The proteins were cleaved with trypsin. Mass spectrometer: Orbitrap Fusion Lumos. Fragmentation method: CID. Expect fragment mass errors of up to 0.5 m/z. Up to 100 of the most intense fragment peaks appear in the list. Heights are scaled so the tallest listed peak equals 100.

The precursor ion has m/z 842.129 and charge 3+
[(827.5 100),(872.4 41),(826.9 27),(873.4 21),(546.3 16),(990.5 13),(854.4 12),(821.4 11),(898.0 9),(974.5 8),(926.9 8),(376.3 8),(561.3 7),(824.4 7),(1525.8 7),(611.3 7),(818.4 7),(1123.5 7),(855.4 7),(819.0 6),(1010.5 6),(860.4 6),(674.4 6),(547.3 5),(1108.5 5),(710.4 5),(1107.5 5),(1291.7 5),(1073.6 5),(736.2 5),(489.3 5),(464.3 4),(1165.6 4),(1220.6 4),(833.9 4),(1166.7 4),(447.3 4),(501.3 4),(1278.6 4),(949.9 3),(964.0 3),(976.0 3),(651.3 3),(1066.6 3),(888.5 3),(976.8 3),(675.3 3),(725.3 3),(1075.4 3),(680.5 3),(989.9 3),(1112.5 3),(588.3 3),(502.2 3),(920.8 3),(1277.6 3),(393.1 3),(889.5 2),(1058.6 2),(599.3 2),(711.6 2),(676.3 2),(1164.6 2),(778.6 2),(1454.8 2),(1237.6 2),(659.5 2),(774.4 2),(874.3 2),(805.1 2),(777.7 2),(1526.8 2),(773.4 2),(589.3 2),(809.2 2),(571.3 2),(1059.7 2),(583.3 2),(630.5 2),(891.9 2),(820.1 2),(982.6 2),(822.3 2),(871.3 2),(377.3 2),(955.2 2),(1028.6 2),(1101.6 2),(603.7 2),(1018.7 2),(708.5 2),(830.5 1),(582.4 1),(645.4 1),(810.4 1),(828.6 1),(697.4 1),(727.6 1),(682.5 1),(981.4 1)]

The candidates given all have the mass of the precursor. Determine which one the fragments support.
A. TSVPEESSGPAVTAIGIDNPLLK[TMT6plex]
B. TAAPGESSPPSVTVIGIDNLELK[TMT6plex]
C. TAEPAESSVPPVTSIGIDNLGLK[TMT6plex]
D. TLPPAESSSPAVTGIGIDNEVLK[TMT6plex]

Candidate C. How many b and y ions match? 6 for A, 4 for B, 17 for C and 8 for D.

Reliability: 99%
Ion assignments: 376.3: y1 | 377.3: y1+i | 489.3: y2 | 546.3: y3 | 547.3: y3+i | 599.3: b6 | 659.5: y4 | 680.5: y11(2+) | 778.6: y13(2+) | 826.9: y14(2+) | 854.4: b9-H2O | 855.4: b9-H2O+i | 872.4: b9 | 873.4: b9+i | 888.5: y6 | 990.5: b20(2+) | 1058.6: y8 | 1059.7: y8+i | 1066.6: b11 | 1165.6: b12